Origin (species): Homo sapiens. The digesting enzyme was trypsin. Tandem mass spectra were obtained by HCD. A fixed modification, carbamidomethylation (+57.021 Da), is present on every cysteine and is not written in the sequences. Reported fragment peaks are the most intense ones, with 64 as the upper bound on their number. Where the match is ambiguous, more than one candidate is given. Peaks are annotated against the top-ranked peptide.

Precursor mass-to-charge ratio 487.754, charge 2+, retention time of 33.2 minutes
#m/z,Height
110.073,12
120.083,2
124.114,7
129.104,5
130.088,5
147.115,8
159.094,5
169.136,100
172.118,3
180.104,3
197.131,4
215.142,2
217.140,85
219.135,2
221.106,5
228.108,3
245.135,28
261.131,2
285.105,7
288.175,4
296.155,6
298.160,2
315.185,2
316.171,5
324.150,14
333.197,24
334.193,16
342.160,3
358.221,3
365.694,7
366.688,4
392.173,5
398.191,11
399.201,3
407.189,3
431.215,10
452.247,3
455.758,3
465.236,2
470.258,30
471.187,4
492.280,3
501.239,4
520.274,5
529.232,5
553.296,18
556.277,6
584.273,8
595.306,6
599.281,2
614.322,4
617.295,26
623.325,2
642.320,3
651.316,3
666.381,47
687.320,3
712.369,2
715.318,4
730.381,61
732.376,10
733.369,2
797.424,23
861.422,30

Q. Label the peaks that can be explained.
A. immonium H (110.073) | y1-H2O (129.104) | y1-NH3 (130.088) | y1 (147.115) | immonium W (159.094) | a2 (217.140) | b2 (245.135) | internal IM(+15.99) (261.131) | internal M(+15.99)H (285.105) | internal HW-CO (296.155) | y2-H2O (315.185) | y2-NH3 (316.171) | internal HW (324.150) | y2 (333.197) | b3 (358.221) | y5^2 (365.694) | internal MIM(+15.99) (392.173) | internal IM(+15.99)H (398.191) | y6^2 (431.215) | y3-H2O (452.247) | p-CH4SO^2 (455.758) | y3 (470.258) | internal M(+15.99)HW (471.187) | internal MIM(+15.99)H (529.232) | y4-CH4SO (553.296) | internal IM(+15.99)HW (584.273) | y4-H2O (599.281) | a5 (614.322) | y4 (617.295) | b5 (642.320) | y5-CH4SO (666.381) | y5 (730.381) | y6-CH4SO (797.424) | y6 (861.422)

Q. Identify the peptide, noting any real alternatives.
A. LMIM(+15.99)HWK - very high, 99%

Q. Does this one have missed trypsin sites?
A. None.

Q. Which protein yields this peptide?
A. Transcription elongation factor A protein-like 1 (TCEAL1, Q15170), residues 144 to 150.

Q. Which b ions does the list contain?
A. b2, b3 and b5.

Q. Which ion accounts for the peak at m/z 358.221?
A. The signal at m/z 358.221 is annotated b3: the first 3 residues (LMI), charge 1+.